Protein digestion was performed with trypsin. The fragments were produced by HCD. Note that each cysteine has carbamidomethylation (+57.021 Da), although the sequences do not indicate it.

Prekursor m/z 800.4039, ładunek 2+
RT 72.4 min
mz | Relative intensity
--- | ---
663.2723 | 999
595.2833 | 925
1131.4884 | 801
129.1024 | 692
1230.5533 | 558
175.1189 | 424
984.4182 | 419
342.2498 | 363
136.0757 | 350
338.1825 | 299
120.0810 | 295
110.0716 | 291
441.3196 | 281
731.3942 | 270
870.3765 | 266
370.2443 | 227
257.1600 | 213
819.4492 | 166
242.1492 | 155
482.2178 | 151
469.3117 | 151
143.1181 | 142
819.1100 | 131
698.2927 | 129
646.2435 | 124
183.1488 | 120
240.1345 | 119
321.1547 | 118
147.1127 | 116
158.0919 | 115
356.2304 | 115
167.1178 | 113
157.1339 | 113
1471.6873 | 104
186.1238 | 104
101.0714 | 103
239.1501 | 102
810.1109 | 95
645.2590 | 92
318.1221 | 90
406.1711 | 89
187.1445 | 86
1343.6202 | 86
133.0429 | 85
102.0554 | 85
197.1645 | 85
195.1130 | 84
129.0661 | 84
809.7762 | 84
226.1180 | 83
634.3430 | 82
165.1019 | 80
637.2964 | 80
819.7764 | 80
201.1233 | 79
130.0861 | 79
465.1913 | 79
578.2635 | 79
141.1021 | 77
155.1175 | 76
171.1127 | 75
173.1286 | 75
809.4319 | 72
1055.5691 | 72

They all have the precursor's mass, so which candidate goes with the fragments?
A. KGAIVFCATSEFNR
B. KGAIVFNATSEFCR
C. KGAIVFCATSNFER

Answer: B, KGAIVFNATSEFCR.

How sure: 99%
Identified fragments:
y9: 1131.4884
y10: 1230.5533
y1: 175.1189
y8: 984.4182
a4: 342.2498
immonium F: 120.0810
a5: 441.3196
y7: 870.3765
b4: 370.2443
b3: 257.1600
int(GAI): 242.1492
y3: 482.2178
b5: 469.3117
y5: 698.2927
b3-NH3: 240.1345
y1-NH3: 158.0919
y13: 1471.6873
b2: 186.1238
b3-H2O: 239.1501
y2-NH3: 318.1221
immonium C(cam): 133.0429
immonium E: 102.0554
y3-NH3: 465.1913